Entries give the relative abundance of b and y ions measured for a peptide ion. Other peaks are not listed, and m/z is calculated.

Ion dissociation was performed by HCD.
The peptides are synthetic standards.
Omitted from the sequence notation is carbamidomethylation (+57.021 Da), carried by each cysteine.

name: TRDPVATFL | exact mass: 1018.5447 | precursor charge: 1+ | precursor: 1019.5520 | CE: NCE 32
258.156   0.158 [b(2)]
373.183   1.000 [b(3)]
640.341   0.087 [b(6)]
647.376   0.087 [y(6)]
741.389   0.063 [b(7)]
888.457   0.078 [b(8)]
918.504   0.065 [y(8)]

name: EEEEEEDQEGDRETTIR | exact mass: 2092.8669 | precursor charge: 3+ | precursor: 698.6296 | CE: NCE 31
175.119   0.266 [y(1)]
259.092   0.488 [b(2)]
388.135   0.101 [b(3)]
388.225   0.111 [y(6)^2]
474.249   0.259 [y(8)^2]
538.770   0.282 [y(9)^2]
602.799   0.524 [y(10)^2]
660.313   0.689 [y(11)^2]
724.834   0.807 [y(12)^2]
789.356   1.000 [y(13)^2]
853.877   0.781 [y(14)^2]
918.398   0.770 [y(15)^2]

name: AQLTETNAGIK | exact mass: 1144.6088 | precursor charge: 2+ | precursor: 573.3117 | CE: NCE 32
147.113   0.047 [y(1)]
200.103   1.000 [b(2)]
260.197   0.019 [y(2)]
313.187   0.149 [b(3)]
317.218   0.090 [y(3)]
388.255   0.079 [y(4)]
414.235   0.021 [b(4)]
417.222   0.015 [y(8)^2]
473.764   0.004 [y(9)^2]
502.298   0.077 [y(5)]
543.277   0.018 [b(5)]
603.346   0.216 [y(6)]
732.389   0.245 [y(7)]
833.436   0.698 [y(8)]
946.520   0.759 [y(9)]
999.511   0.003 [b(10)]

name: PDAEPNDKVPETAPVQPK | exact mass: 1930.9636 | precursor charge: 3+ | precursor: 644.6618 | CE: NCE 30
147.113   0.120 [y(1)]
213.087   0.292 [b(2)]
244.166   0.345 [y(2)]
284.124   0.356 [b(3)]
284.676   0.043 [y(5)^2]
413.167   0.457 [b(4)]
434.196   0.058 [b(8)^2]
483.766   0.506 [y(9)^2]
568.345   0.361 [y(5)]
624.262   0.095 [b(6)]
739.289   0.137 [b(7)]
740.430   0.238 [y(7)]
760.409   0.392 [y(14)^2]
824.931   0.044 [y(15)^2]
860.449   0.113 [y(16)^2]
867.384   0.246 [b(8)]
917.963   0.161 [y(17)^2]
966.525   1.000 [y(9)]
1065.594   0.095 [y(10)]

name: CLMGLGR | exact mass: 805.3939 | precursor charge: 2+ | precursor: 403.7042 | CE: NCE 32
175.119   0.500 [y(1)]
232.140   0.076 [y(2)]
274.122   0.154 [b(2)]
345.224   0.052 [y(3)]
402.246   0.422 [y(4)]
533.286   1.000 [y(5)]
646.370   0.156 [y(6)]

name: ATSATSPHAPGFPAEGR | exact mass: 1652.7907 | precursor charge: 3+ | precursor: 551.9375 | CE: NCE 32
173.092   0.301 [b(2)]
175.119   0.031 [y(1)]
232.140   0.123 [y(2)]
260.124   0.035 [b(3)]
265.140   0.226 [y(5)^2]
331.161   0.012 [b(4)]
338.674   0.015 [y(6)^2]
361.183   0.038 [y(3)]
377.180   0.005 [b(8)^2]
415.711   0.127 [y(8)^2]
432.220   0.081 [y(4)]
451.230   0.028 [y(9)^2]
519.759   0.131 [y(10)^2]
529.273   0.388 [y(5)]
568.286   0.324 [y(11)^2]
611.796   0.072 [b(13)^2]
611.802   0.072 [y(12)^2]
616.294   0.025 [b(7)]
662.326   0.162 [y(13)^2]
676.341   0.034 [y(6)]
697.844   0.154 [y(14)^2]
733.363   0.090 [y(7)]
741.360   0.584 [y(15)^2]
753.353   0.016 [b(8)]
791.884   0.039 [y(16)^2]
824.390   0.014 [b(9)]
830.416   1.000 [y(8)]
901.453   0.218 [y(9)]
978.464   0.008 [b(11)]
1038.512   0.056 [y(10)]
1125.532   0.008 [b(12)]
1135.564   0.064 [y(11)]
1222.585   0.013 [b(13)]
1222.596   0.013 [y(12)]

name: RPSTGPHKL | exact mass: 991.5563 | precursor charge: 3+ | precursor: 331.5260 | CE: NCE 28
132.102   0.330 [y(1)]
247.658   0.464 [y(4)^2]
254.161   1.000 [b(2)]
260.197   0.623 [y(2)]
276.169   0.194 [y(5)^2]
341.193   0.504 [b(3)]
397.256   0.443 [y(3)]
431.238   0.130 [b(8)^2]
442.241   0.201 [b(4)]
494.309   0.313 [y(4)]
499.262   0.538 [b(5)]
551.330   0.235 [y(5)]

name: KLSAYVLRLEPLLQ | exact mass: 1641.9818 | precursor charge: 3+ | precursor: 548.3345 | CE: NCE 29
147.076   0.337 [y(1)]
242.186   0.024 [b(2)]
260.160   0.098 [y(2)]
329.218   0.005 [b(3)]
331.697   0.002 [b(6)^2]
400.255   0.006 [b(4)]
466.290   0.007 [b(8)^2]
470.297   0.011 [y(4)]
522.832   0.015 [b(9)^2]
563.319   0.014 [b(5)]
587.353   0.242 [b(10)^2]
622.374   0.005 [y(10)^2]
635.880   0.222 [b(11)^2]
662.387   0.009 [b(6)]
692.422   1.000 [b(12)^2]
748.964   0.555 [b(13)^2]
775.471   0.006 [b(7)]
931.572   0.006 [b(8)]
1044.656   0.004 [b(9)]
1173.699   0.029 [b(10)]
1383.836   0.010 [b(12)]

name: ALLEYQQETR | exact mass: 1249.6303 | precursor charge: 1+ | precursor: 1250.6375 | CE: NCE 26
175.119   0.301 [y(1)]
276.167   0.802 [y(2)]
427.255   0.130 [b(4)]
533.268   0.156 [y(4)]
661.326   0.101 [y(5)]
824.390   1.000 [y(6)]
846.436   0.167 [b(7)]
975.478   0.189 [b(8)]

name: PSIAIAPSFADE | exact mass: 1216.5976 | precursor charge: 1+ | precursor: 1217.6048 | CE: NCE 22
185.092   0.005 [b(2)]
263.087   0.002 [y(2)]
298.176   0.017 [b(3)]
369.213   0.077 [b(4)]
481.193   0.010 [y(4)]
482.297   0.109 [b(5)]
553.334   0.400 [b(6)]
568.225   0.004 [y(5)]
650.387   0.035 [b(7)]
665.278   1.000 [y(6)]
736.315   0.510 [y(7)]
737.419   0.048 [b(8)]
849.399   0.078 [y(8)]
884.488   0.102 [b(9)]
920.436   0.052 [y(9)]
955.525   0.112 [b(10)]
1033.520   0.018 [y(10)]
1070.552   0.115 [b(11)]
1120.552   0.006 [y(11)]